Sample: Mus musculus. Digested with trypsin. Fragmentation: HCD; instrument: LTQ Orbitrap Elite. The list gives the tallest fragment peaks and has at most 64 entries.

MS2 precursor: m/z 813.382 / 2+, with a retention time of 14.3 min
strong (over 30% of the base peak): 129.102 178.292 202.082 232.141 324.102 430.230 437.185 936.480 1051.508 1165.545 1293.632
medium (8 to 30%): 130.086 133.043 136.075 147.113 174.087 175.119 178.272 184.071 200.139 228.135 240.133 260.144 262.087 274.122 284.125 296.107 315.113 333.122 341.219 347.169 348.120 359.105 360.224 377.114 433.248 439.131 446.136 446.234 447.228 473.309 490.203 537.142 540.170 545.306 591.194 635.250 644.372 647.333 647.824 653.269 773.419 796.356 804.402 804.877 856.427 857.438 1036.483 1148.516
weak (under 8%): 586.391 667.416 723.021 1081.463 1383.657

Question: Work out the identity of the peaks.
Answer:
136.075 imm Y
174.087 a(2)
175.119 y(1)
184.071 b(2)-H2O
202.082 b(2)
232.141 y(2)
260.144 MK internal
315.113 b(3)-H2O
333.122 b(3)
347.169 y(3)
446.234 y(4)
545.306 y(5)
644.372 y(6)
647.333 y(11)²⁺
773.419 y(7)
804.877 prec-NH3²⁺
936.480 y(8)
1051.508 y(9)
1081.463 b(9)
1148.516 y(10)-NH3
1165.545 y(10)
1293.632 y(11)

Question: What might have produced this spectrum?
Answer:
1. NSMKNDYEVVVDGR (prob. 99%)